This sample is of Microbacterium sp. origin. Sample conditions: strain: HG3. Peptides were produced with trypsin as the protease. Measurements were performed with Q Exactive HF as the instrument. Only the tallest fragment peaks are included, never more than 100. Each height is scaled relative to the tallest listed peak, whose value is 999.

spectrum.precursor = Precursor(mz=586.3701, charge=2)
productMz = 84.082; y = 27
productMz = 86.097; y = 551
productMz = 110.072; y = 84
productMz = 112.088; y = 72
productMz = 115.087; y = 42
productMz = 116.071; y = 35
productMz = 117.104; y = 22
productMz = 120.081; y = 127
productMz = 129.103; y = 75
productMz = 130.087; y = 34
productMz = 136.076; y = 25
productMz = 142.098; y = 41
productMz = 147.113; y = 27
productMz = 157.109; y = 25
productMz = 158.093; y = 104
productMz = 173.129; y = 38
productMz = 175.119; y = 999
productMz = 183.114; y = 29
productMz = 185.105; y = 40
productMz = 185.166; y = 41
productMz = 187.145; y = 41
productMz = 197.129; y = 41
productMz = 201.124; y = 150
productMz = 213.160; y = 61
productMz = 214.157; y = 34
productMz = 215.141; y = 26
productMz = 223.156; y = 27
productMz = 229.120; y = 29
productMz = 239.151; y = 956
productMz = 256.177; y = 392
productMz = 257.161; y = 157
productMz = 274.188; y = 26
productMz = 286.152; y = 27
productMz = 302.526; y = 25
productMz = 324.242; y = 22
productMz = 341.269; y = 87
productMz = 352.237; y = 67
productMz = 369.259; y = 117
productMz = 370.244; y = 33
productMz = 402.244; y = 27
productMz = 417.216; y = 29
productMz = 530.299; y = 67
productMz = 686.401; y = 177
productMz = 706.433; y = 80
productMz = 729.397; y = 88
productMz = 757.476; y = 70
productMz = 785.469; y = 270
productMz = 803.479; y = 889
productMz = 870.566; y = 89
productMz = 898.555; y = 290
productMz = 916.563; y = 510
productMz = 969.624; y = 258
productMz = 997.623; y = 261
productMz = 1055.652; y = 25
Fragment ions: [(175.12, "y1"), (274.19, "y2"), (706.43, "y6"), (803.48, "y7"), (402.24, "y7++"), (916.56, "y8"), (256.18, "b2"), (369.26, "b3"), (686.40, "b6"), (785.47, "b7"), (898.56, "b8"), (997.62, "b9"), (157.11, "y1-H2O"), (158.09, "y1-NH3"), (257.16, "y2-NH3"), (370.24, "y3-NH3"), (239.15, "b2-NH3"), (352.24, "b3-NH3"), (341.27, "a3"), (757.48, "a7"), (969.62, "a9"), (185.17, "internal VL-CO"), (213.16, "internal VL"), (417.22, "internal PGYV"), (530.30, "internal PGYVL"), (86.10, "imm L/I"), (112.09, "imm R-NH3"), (136.08, "imm Y")]
Shortlist:
1. VRIPGYVLVR	almost certain
Modifications: none
Molecular formula: C55H94N16O12
Calculated monoisotopic mass: 1170.7237 Da
Precursor mass error: +1.6 ppm
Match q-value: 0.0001